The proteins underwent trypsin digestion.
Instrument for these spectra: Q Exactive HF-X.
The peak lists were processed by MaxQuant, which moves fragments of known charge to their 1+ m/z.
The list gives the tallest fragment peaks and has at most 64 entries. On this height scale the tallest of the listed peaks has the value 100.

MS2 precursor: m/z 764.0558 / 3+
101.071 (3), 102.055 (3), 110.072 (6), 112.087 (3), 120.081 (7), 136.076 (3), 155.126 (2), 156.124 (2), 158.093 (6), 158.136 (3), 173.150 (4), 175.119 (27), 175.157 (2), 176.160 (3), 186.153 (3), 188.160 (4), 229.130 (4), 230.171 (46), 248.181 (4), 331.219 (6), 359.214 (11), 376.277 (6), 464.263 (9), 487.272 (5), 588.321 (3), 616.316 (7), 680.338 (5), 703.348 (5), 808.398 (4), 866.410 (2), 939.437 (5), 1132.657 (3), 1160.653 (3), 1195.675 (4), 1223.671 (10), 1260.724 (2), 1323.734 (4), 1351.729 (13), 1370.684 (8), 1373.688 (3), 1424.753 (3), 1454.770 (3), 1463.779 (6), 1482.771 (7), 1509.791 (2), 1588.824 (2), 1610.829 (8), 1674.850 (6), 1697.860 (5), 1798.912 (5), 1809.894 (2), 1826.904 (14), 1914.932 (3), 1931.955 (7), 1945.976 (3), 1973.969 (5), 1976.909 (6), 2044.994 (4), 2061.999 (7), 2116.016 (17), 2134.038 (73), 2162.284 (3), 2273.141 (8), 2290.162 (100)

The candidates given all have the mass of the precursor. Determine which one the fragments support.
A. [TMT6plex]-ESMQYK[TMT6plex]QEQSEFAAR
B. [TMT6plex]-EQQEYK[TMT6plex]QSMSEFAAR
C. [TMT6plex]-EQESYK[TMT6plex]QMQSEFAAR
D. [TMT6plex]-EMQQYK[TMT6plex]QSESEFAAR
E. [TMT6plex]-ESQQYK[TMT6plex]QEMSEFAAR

Answer: C ([TMT6plex]-EQESYK[TMT6plex]QMQSEFAAR). Matched b and y ions stand at 13 for A, 12 for B, 21 for C, 11 for D and 12 for E.

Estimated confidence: 99%
Assigned peaks: 101.071 is imm(Q) | 102.055 is imm(E) | 112.087 is imm(R-NH3) | 120.081 is imm(F) | 136.076 is imm(Y) | 158.093 is y1-NH3 | 175.119 is y1 | 229.130 is y2-NH3 | 230.171 is whole tag | 331.219 is a1 | 359.214 is b1 | 464.263 is y4 | 487.272 is b2 | 588.321 is a3 | 616.316 is b3 | 680.338 is y6 | 703.348 is b4 | 808.398 is y7 | 866.410 is b5 | 939.437 is y8 | 1195.675 is a6 | 1223.671 is b6 | 1323.734 is a7 | 1351.729 is b7 | 1424.753 is y10 | 1454.770 is a8 | 1482.771 is b8 | 1610.829 is b9 | 1674.850 is y12 | 1697.860 is b10 | 1798.912 is a11 | 1826.904 is b11 | 1914.932 is y14-NH3 | 1931.955 is y14 | 1945.976 is a12 | 1973.969 is b12 | 2044.994 is b13 | 2290.162 is p